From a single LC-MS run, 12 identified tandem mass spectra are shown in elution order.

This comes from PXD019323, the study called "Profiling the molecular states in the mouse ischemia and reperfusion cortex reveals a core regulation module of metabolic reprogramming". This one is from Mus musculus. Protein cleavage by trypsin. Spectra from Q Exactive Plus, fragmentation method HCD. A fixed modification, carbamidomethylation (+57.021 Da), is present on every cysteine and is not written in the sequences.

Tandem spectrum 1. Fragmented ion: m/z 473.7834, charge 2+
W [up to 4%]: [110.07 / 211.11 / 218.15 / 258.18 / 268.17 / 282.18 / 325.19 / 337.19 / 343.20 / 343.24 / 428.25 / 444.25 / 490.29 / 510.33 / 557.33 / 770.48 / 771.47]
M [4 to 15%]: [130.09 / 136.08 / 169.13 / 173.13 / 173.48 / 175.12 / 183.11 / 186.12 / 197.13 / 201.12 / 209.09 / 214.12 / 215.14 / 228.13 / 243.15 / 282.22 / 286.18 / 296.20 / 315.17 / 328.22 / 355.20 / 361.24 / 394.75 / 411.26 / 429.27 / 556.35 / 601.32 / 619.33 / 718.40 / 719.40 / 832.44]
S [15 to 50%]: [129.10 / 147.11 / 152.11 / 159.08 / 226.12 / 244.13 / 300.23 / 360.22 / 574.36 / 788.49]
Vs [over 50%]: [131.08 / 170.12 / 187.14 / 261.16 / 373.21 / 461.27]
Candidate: SAK(+86.04)ITVNK (confidence 90%)
Calculated monoisotopic mass: 945.5495 Da; Matched intensity: 73%; Bond coverage: 6 of 7
Identified fragments:
* 129.10 = y1-H2O
* 130.09 = y1-NH3
* 131.08 = a2
* 147.11 = y1
* 159.08 = b2
* 173.13 = internal-TV-CO
* 183.11 = internal-TV-H2O
* 186.12 = internal-VN-CO
* 187.14 = internal-IT-CO
* 197.13 = internal-IT-H2O
* 201.12 = internal-TV
* 214.12 = internal-VN
* 215.14 = internal-IT
* 243.15 = y2-H2O
* 244.13 = y2-NH3
* 258.18 = internal-AK(+86.04)-CO
* 261.16 = y2
* 286.18 = internal-AK(+86.04)
* 300.23 = internal-K(+86.04)I-CO
* 315.17 = internal-TVN
* 328.22 = internal-K(+86.04)I
* 343.20 = y3-NH3
* 355.20 = b3-H2O
* 360.22 = y3
* 373.21 = b3
* 394.75 = y6^2+
* 411.26 = internal-K(+86.04)IT-H2O
* 428.25 = internal-ITVN
* 429.27 = internal-K(+86.04)IT
* 444.25 = y4-NH3
* 461.27 = y4
* 556.35 = y5-H2O
* 557.33 = y5-NH3
* 574.36 = y5
* 770.48 = y6-H2O
* 771.47 = y6-NH3
* 788.49 = y6

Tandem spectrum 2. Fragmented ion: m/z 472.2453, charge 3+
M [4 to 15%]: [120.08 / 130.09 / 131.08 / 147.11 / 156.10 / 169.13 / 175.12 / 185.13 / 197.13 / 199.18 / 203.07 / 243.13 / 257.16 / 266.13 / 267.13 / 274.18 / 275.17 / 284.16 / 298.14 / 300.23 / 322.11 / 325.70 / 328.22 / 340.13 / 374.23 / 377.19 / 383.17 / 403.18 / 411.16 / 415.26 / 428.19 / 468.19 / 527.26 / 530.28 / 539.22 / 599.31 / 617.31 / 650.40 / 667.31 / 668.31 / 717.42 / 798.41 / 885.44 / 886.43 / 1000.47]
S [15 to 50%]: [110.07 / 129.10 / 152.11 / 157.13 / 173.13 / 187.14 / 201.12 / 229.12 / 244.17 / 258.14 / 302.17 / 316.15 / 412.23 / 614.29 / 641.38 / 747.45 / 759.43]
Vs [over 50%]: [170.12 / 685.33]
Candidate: SK(+86.04)LDSLASDHQK (confidence 90%)
Calculated monoisotopic mass: 1413.7100 Da; Matched intensity: 46%; Bond coverage: 10 of 11
Identified fragments:
* 110.07 = immonium H
* 129.10 = y1-H2O
* 130.09 = y1-NH3
* 147.11 = y1
* 257.16 = y2-H2O
* 258.14 = y2-NH3
* 274.18 = a2
* 275.17 = y2
* 284.16 = b2-H2O
* 298.14 = internal-LDS-H2O
* 302.17 = b2
* 316.15 = internal-LDS
* 322.11 = internal-SDH-H2O
* 340.13 = internal-SDH
* 411.16 = internal-ASDH
* 412.23 = y3
* 415.26 = b3
* 468.19 = internal-SDHQ
* 527.26 = y4
* 530.28 = b4
* 599.31 = b5-H2O
* 614.29 = y5
* 617.31 = b5
* 667.31 = y6-H2O
* 685.33 = y6
* 798.41 = y7
* 885.44 = y8
* 1000.47 = y9

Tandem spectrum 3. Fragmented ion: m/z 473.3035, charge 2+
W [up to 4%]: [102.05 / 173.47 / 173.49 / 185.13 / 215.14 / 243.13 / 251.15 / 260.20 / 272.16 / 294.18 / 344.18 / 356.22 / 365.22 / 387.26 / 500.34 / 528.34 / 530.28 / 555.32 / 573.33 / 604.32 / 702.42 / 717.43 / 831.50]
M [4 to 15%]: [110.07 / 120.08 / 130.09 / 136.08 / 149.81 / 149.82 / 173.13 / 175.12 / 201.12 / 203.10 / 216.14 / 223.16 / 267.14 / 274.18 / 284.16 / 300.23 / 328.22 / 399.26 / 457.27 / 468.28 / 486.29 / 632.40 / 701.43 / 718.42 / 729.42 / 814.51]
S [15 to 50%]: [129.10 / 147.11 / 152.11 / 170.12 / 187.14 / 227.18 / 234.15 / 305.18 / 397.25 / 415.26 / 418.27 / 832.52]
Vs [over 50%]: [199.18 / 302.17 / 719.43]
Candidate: ILSK(+86.04)IASK (confidence 90%)
Calculated monoisotopic mass: 944.5906 Da; Matched intensity: 72%; Bond coverage: 7 of 7
Identified fragments:
* 129.10 = y1-H2O
* 130.09 = y1-NH3
* 147.11 = y1
* 185.13 = internal-IA
* 199.18 = a2
* 201.12 = y4-NH3^2+
* 216.14 = y2-H2O
* 227.18 = b2
* 234.15 = y2
* 272.16 = internal-IAS
* 274.18 = internal-SK(+86.04)-CO
* 284.16 = internal-SK(+86.04)-H2O
* 300.23 = internal-K(+86.04)I-CO
* 302.17 = internal-SK(+86.04)
* 305.18 = y3
* 328.22 = internal-K(+86.04)I
* 397.25 = internal-LSK(+86.04)-H2O
* 399.26 = internal-K(+86.04)IA
* 415.26 = internal-LSK(+86.04)
* 418.27 = y4
* 486.29 = internal-SK(+86.04)IA
* 500.34 = a4
* 528.34 = b4
* 632.40 = y5
* 701.43 = y6-H2O
* 719.43 = y6
* 814.51 = y7-H2O
* 832.52 = y7

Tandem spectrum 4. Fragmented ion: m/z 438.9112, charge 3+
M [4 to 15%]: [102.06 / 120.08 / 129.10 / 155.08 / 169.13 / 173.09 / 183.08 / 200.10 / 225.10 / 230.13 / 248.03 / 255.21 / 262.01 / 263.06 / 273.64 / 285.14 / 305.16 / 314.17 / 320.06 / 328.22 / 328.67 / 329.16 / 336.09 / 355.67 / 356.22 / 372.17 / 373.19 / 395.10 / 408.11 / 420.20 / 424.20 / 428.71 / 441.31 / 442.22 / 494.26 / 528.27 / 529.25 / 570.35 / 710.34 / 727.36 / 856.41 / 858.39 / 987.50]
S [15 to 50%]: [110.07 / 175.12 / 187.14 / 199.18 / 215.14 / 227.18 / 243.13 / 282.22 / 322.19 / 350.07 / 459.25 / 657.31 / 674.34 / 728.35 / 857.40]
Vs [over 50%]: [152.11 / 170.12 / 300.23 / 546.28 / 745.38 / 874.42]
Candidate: K(+86.04)LLEAQSHFR (confidence 90%)
Calculated monoisotopic mass: 1313.7092 Da; Matched intensity: 74%; Bond coverage: 8 of 9
Identified fragments:
* 102.06 = immonium E
* 110.07 = immonium H
* 120.08 = immonium F
* 175.12 = y1
* 187.14 = a1
* 199.18 = internal-LL-CO
* 200.10 = internal-AQ
* 215.14 = internal-LE-CO
* 225.10 = internal-SH
* 227.18 = internal-LL
* 230.13 = y3^2+
* 243.13 = internal-LE
* 273.64 = y4^2+
* 285.14 = internal-HF
* 300.23 = a2
* 305.16 = y2-NH3
* 314.17 = internal-LEA
* 322.19 = y2
* 328.22 = b2
* 328.67 = y5-H2O^2+
* 329.16 = y5-NH3^2+
* 356.22 = internal-LLE
* 372.17 = internal-SHF
* 373.19 = y6^2+
* 428.71 = y7-H2O^2+
* 441.31 = b3
* 442.22 = y3-NH3
* 459.25 = y3
* 494.26 = y8^2+
* 528.27 = y4-H2O
* 529.25 = y4-NH3
* 546.28 = y4
* 570.35 = b4
* 657.31 = y5-NH3
* 674.34 = y5
* 727.36 = y6-H2O
* 728.35 = y6-NH3
* 745.38 = y6
* 856.41 = y7-H2O
* 857.40 = y7-NH3
* 874.42 = y7
* 987.50 = y8

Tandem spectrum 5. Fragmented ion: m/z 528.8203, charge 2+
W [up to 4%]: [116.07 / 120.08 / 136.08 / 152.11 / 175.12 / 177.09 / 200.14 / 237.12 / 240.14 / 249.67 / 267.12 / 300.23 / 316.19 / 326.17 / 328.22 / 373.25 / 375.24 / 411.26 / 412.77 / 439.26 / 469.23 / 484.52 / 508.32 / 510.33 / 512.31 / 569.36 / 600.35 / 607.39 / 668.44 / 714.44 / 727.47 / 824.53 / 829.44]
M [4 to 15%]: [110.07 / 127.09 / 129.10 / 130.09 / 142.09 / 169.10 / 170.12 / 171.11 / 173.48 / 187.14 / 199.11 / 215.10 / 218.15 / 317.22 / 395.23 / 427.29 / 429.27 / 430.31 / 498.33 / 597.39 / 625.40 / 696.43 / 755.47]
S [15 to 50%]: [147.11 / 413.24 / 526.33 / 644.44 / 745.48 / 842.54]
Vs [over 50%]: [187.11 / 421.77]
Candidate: DVPTK(+86.04)LVAK (confidence 90%)
Calculated monoisotopic mass: 1055.6227 Da; Matched intensity: 82%; Bond coverage: 7 of 8
Identified fragments:
* 129.10 = y1-H2O
* 130.09 = y1-NH3
* 147.11 = y1
* 171.11 = internal-VA
* 187.11 = a2
* 199.11 = internal-PT
* 200.14 = y2-H2O
* 215.10 = b2
* 218.15 = y2
* 300.23 = internal-K(+86.04)L-CO
* 316.19 = internal-TK(+86.04)
* 317.22 = y3
* 328.22 = internal-K(+86.04)L
* 373.25 = y6^2+
* 395.23 = internal-PTK(+86.04)-H2O
* 411.26 = internal-TK(+86.04)L-H2O
* 412.77 = y7-H2O^2+
* 413.24 = internal-PTK(+86.04)
* 421.77 = y7^2+
* 427.29 = internal-K(+86.04)LV
* 429.27 = internal-TK(+86.04)L
* 430.31 = y4
* 498.33 = internal-K(+86.04)LVA
* 512.31 = internal-VPTK(+86.04)
* 526.33 = internal-PTK(+86.04)L
* 625.40 = internal-PTK(+86.04)LV
* 644.44 = y5
* 696.43 = internal-PTK(+86.04)LVA
* 727.47 = y6-H2O
* 745.48 = y6
* 824.53 = y7-H2O
* 842.54 = y7

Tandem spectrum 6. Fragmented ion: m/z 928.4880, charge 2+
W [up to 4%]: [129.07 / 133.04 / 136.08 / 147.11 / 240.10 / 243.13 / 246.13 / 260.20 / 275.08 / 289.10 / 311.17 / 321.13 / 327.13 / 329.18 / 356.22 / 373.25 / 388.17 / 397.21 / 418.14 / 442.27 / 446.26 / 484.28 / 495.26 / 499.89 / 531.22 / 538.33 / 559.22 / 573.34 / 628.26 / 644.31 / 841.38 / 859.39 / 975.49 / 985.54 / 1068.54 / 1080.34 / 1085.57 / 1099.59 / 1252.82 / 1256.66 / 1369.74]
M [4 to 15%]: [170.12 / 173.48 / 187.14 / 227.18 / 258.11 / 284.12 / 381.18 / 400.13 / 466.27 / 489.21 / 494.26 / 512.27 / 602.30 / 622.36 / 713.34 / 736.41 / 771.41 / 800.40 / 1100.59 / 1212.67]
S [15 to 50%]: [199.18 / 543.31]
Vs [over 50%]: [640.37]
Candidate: IIEQCLNK(+86.04)MPPGEIK (confidence 90%)
Calculated monoisotopic mass: 1854.9583 Da; Matched intensity: 69%; Bond coverage: 12 of 14
Identified fragments:
* 133.04 = immonium C(cam)
* 147.11 = y1
* 199.18 = a2
* 227.18 = b2
* 240.10 = internal-EQ-H2O
* 243.13 = internal-IE
* 258.11 = internal-EQ
* 260.20 = y2
* 284.12 = internal-PGE
* 289.10 = internal-QC
* 329.18 = internal-NK(+86.04)
* 356.22 = b3
* 381.18 = internal-PPGE
* 388.17 = internal-CLN
* 397.21 = internal-PGEI
* 442.27 = internal-LNK(+86.04)
* 446.26 = y4
* 466.27 = b4-H2O
* 484.28 = b4
* 494.26 = internal-PPGEI
* 531.22 = internal-IEQC
* 543.31 = y5
* 602.30 = internal-CLNK(+86.04)
* 622.36 = y6-H2O
* 640.37 = y6
* 644.31 = b5
* 771.41 = y7
* 985.54 = y8
* 1068.54 = b8-NH3
* 1085.57 = b8
* 1099.59 = y9
* 1212.67 = y10

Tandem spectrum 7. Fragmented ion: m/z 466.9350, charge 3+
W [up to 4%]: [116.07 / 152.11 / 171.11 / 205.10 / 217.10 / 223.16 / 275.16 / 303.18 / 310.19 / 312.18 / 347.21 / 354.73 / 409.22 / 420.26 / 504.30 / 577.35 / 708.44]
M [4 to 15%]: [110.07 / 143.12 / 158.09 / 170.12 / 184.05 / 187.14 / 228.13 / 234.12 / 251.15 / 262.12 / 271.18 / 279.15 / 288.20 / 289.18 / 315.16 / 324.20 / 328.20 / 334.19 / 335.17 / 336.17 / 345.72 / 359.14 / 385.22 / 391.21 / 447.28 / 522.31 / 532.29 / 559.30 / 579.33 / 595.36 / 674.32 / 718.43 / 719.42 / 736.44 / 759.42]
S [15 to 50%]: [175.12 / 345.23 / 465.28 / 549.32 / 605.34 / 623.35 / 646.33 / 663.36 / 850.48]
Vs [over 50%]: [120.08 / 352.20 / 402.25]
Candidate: K(+86.04)HLGTLNFGGIR (confidence 90%)
Calculated monoisotopic mass: 1397.7779 Da; Matched intensity: 87%; Bond coverage: 10 of 11
Identified fragments:
* 110.07 = immonium H
* 120.08 = immonium F
* 143.12 = internal-LG-CO
* 158.09 = y1-NH3
* 171.11 = internal-LG
* 175.12 = y1
* 187.14 = a1
* 205.10 = internal-FG
* 223.16 = internal-HL-CO
* 228.13 = internal-LN
* 234.12 = internal-NF-CO
* 251.15 = internal-HL
* 262.12 = internal-NF
* 271.18 = y2-NH3
* 275.16 = y5^2+
* 288.20 = y2
* 303.18 = b5-H2O^2+
* 312.18 = b5^2+
* 324.20 = a2
* 328.20 = y3-NH3
* 334.19 = b2-H2O
* 335.17 = b2-NH3
* 345.23 = y3
* 352.20 = b2
* 385.22 = y4-NH3
* 402.25 = y4
* 409.22 = internal-HLGT
* 447.28 = b3-H2O
* 465.28 = b3
* 504.30 = b4-H2O
* 522.31 = b4
* 532.29 = y5-NH3
* 549.32 = y5
* 595.36 = a5
* 605.34 = b5-H2O
* 623.35 = b5
* 646.33 = y6-NH3
* 663.36 = y6
* 708.44 = a6
* 718.43 = b6-H2O
* 736.44 = b6
* 759.42 = y7-NH3
* 850.48 = b7

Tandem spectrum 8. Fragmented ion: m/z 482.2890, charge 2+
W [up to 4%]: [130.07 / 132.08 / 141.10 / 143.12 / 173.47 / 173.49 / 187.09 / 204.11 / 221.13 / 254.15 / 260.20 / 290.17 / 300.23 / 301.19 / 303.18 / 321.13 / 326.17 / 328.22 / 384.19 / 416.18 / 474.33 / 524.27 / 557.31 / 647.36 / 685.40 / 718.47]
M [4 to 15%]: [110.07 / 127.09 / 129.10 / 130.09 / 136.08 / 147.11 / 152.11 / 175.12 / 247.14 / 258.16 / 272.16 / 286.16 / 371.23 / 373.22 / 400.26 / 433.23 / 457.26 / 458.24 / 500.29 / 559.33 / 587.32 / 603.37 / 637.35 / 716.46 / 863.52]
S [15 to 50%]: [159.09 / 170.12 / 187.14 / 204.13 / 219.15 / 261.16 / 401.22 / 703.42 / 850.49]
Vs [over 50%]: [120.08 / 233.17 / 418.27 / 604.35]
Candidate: IFVWK(+86.04)GK (confidence 90%)
Calculated monoisotopic mass: 962.5589 Da; Matched intensity: 74%; Bond coverage: 6 of 6
Identified fragments:
* 120.08 = immonium F
* 129.10 = y1-H2O
* 130.09 = y1-NH3
* 147.11 = y1
* 159.09 = immonium W
* 204.13 = y2
* 219.15 = internal-FV-CO
* 233.17 = a2
* 247.14 = internal-FV
* 258.16 = internal-VW-CO
* 261.16 = b2
* 272.16 = internal-K(+86.04)G
* 286.16 = internal-VW
* 373.22 = internal-WK(+86.04)-CO
* 400.26 = y3-H2O
* 401.22 = internal-WK(+86.04)
* 418.27 = y3
* 433.23 = internal-FVW
* 458.24 = internal-WK(+86.04)G
* 500.29 = internal-VWK(+86.04)
* 557.31 = internal-VWK(+86.04)G
* 587.32 = y4-NH3
* 604.35 = y4
* 647.36 = internal-FVWK(+86.04)
* 703.42 = y5
* 850.49 = y6

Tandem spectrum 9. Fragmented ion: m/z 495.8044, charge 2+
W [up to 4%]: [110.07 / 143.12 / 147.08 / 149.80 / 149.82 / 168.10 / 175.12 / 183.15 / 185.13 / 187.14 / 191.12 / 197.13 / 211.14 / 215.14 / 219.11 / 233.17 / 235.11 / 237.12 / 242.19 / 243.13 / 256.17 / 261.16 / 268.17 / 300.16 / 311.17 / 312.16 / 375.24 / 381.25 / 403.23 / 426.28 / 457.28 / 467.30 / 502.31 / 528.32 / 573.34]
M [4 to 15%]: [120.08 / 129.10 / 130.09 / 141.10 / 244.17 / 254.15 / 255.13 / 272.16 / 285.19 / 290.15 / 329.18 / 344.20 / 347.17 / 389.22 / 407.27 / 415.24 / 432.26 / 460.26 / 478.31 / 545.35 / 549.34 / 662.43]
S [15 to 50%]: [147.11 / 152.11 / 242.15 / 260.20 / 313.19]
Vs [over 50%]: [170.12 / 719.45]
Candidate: GK(+86.04)GLAAFLK (confidence 90%)
Calculated monoisotopic mass: 989.5910 Da; Matched intensity: 54%; Bond coverage: 8 of 8
Identified fragments:
* 120.08 = immonium F
* 129.10 = y1-H2O
* 130.09 = y1-NH3
* 147.11 = y1
* 185.13 = internal-LA
* 191.12 = internal-AF-CO
* 219.11 = internal-AF
* 233.17 = internal-FL-CO
* 242.15 = internal-GLA
* 242.19 = y2-H2O
* 244.17 = a2
* 254.15 = b2-H2O
* 255.13 = b2-NH3
* 256.17 = internal-LAA
* 260.20 = y2
* 261.16 = internal-FL
* 272.16 = b2
* 290.15 = internal-AAF
* 311.17 = b3-H2O
* 312.16 = b3-NH3
* 313.19 = internal-GLAA
* 329.18 = b3
* 403.23 = internal-LAAF
* 407.27 = y3
* 467.30 = y8^2+
* 478.31 = y4
* 549.34 = y5
* 662.43 = y6
* 719.45 = y7

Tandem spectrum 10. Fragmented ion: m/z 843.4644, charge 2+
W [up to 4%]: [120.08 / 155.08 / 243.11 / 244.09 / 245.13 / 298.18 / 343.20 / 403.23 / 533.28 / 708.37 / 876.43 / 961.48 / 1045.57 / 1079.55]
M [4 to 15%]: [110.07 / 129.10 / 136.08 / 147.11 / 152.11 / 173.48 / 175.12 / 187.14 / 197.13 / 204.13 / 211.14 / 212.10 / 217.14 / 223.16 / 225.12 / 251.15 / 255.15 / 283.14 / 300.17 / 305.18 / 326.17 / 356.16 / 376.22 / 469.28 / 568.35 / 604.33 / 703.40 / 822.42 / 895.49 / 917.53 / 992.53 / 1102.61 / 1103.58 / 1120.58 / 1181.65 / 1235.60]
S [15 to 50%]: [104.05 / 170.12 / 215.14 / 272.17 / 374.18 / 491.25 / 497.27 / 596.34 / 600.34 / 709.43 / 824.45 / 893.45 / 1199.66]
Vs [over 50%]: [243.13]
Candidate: ELMIPGGAK(+86.04)VIDATGK (confidence 90%)
Calculated monoisotopic mass: 1684.9070 Da; Matched intensity: 63%; Bond coverage: 12 of 15
Identified fragments:
* 104.05 = immonium M
* 129.10 = y1-H2O
* 147.11 = y1
* 155.08 = internal-PG
* 204.13 = y2
* 211.14 = internal-IP
* 212.10 = internal-PGG
* 215.14 = a2
* 217.14 = internal-LM-CO
* 225.12 = b2-H2O
* 243.13 = b2
* 245.13 = internal-LM
* 283.14 = internal-PGGA
* 305.18 = y3
* 356.16 = b3-H2O
* 374.18 = b3
* 376.22 = y4
* 491.25 = y5
* 497.27 = internal-PGGAK(+86.04)
* 533.28 = b10-NH3^2+
* 596.34 = internal-PGGAK(+86.04)V
* 600.34 = y12^2+
* 604.33 = y6
* 703.40 = y7
* 917.53 = y8
* 1102.61 = y11
* 1181.65 = y12-H2O
* 1199.66 = y12

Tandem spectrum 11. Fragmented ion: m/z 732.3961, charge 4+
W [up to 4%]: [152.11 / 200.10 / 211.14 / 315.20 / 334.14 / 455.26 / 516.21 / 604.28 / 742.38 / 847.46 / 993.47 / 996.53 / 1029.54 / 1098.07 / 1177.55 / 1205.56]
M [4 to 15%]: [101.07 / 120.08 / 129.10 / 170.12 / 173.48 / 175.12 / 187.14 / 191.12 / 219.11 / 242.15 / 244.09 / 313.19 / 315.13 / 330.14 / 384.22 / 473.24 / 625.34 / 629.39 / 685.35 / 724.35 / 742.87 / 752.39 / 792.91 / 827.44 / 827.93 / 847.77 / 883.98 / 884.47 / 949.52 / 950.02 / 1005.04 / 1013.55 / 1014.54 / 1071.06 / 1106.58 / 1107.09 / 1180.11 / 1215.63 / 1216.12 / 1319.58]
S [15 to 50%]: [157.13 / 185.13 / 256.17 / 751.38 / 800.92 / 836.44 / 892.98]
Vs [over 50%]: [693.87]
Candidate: IAALQAFADQLIAVDHYAK(+86.04)GDIANRR (confidence 85%)
Calculated monoisotopic mass: 2925.5461 Da; Matched intensity: 81%; Bond coverage: 16 of 25
Identified fragments:
* 101.07 = immonium Q
* 120.08 = immonium F
* 157.13 = a2
* 175.12 = y1
* 185.13 = b2
* 191.12 = internal-AF-CO
* 200.10 = internal-QA
* 219.11 = internal-AF
* 242.15 = internal-LQ
* 244.09 = internal-DQ
* 256.17 = b3
* 313.19 = internal-ALQ
* 315.13 = internal-ADQ
* 315.20 = y5^2+
* 334.14 = internal-FAD
* 384.22 = internal-AALQ
* 625.34 = y10^2+
* 629.39 = y5
* 685.35 = y11-NH3^2+
* 693.87 = y11^2+
* 742.38 = y12-H2O^2+
* 742.87 = y12-NH3^2+
* 751.38 = y12^2+
* 800.92 = y13^2+
* 827.44 = y14-H2O^2+
* 827.93 = y14-NH3^2+
* 836.44 = y14^2+
* 883.98 = y15-H2O^2+
* 884.47 = b9-NH3
* 892.98 = y15^2+
* 949.52 = y16^2+
* 950.02 = y16^2+ iso1
* 1005.04 = y17-NH3^2+
* 1013.55 = y17^2+
* 1029.54 = b10
* 1071.06 = y18^2+
* 1098.07 = y19-NH3^2+
* 1106.58 = y19^2+
* 1107.09 = y19^2+ iso1
* 1180.11 = y20^2+
* 1215.63 = y21^2+

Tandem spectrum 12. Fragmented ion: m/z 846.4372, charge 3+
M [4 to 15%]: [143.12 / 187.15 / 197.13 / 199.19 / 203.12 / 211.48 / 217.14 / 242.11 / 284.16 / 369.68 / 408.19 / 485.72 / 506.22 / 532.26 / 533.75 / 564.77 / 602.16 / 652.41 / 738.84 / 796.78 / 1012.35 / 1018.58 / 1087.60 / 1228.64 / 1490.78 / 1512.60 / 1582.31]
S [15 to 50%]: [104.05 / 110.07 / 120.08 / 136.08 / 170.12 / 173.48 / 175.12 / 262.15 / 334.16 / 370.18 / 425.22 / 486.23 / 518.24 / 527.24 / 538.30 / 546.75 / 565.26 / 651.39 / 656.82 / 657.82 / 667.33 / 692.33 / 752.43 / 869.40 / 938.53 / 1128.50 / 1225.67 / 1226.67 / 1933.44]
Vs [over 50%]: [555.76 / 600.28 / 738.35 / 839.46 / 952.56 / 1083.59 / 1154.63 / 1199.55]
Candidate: HSNNK(+86.04)AMTTGAIAAMLSTILYSR (confidence 90%)
Calculated monoisotopic mass: 2536.2778 Da; Matched intensity: 66%; Bond coverage: 17 of 22
Identified fragments:
* 104.05 = immonium M
* 110.07 = immonium H
* 136.08 = immonium Y
* 175.12 = y1
* 262.15 = y2
* 334.16 = b5^2+
* 369.68 = b6^2+
* 408.19 = y3-NH3
* 425.22 = y3
* 485.72 = b8^2+
* 527.24 = b9-H2O^2+
* 538.30 = y4
* 555.76 = b10-H2O^2+
* 600.28 = b11^2+
* 651.39 = y5
* 656.82 = b12^2+
* 667.33 = b5
* 692.33 = b13^2+
* 738.35 = b6
* 752.43 = y6
* 839.46 = y7
* 869.40 = b7
* 952.56 = y8
* 1083.59 = y9
* 1128.50 = b10
* 1154.63 = y10
* 1199.55 = b11
* 1225.67 = y11
* 1226.67 = y11 iso1